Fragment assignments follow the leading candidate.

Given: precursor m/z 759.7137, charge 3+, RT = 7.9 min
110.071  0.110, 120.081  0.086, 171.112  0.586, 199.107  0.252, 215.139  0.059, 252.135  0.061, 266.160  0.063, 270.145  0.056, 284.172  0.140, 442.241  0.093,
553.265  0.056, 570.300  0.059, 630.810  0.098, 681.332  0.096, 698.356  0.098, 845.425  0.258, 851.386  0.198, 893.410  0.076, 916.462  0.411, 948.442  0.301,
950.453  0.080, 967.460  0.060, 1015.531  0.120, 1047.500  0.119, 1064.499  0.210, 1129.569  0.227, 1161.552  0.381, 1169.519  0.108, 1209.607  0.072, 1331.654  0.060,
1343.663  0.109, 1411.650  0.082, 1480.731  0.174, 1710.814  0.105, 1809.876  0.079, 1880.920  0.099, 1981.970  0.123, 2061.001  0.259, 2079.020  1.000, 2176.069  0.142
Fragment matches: 110.071: Imm-H | 120.081: Imm-F | 171.112: a2 | 199.107: b2 | 252.135: int PTA-H2O | 266.160: y2-H2O | 270.145: int PTA | 284.172: y2 | 442.241: y4 | 570.300: y5 | 681.332: b13++ | 698.356: y6 | 845.425: y7 | 916.462: y8 | 1015.531: y9 | 1129.569: y10 | 1343.663: y12 | 1480.731: y13 | 1710.814: y15 | 1809.876: y16 | 1880.920: y17 | 1981.970: y18 | 2061.001: y19-H2O | 2079.020: y19 | 2176.069: y20
Peptide call: TPPTAVTEHDVNVAFQQSAHK
Confidence: very strong, 99%
Formula: C99H153N29O33
Monoisotopic mass: 2276.1186 Da
Matched intensity: 71%
Bond coverage: 16 of 20
Neutral mass: 2276.119 Da
Order not shown by the fragments: T7-E8, D10-V11, S18-A19, H20-K21

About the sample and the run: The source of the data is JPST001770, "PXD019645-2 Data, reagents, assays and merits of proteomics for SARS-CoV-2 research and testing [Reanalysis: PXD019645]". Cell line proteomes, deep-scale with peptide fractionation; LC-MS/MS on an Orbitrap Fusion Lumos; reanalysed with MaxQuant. Digestion: trypsin. The mass spectrometer used for acquisition was Orbitrap Fusion Lumos.